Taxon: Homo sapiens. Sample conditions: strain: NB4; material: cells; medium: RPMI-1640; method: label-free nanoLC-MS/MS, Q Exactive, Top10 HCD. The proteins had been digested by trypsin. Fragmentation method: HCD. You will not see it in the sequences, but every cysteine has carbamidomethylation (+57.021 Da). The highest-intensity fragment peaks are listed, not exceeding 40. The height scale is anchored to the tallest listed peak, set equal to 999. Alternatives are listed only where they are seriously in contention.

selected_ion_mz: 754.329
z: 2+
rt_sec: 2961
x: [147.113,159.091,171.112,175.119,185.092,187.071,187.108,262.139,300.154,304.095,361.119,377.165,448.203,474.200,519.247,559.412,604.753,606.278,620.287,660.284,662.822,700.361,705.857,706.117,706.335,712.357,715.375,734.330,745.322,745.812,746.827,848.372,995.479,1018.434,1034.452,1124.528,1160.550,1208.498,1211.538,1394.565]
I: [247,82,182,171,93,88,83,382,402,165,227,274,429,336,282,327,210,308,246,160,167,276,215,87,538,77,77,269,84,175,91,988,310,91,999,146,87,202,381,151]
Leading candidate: [Carbamyl]-LGEMWNNTAADDK
Probability: 0.99
Alternatives: nothing close
Formula: C62H94N18O24S
Calculated mass: 1506.6409 Da
Bonds covered: 8 of 12
Neutral mass: 1506.643 Da
Peak labels: y1 (147.11), Imm-W (159.09), int(GE) (187.07), y2 (262.14), y3 (377.17), y4 (448.20), b4 (474.20), y6 (620.29), b5 (660.28), y7 (734.33), precursor-18(2+) (745.32), precursor-17(2+) (745.81), y8 (848.37), y9 (1034.45)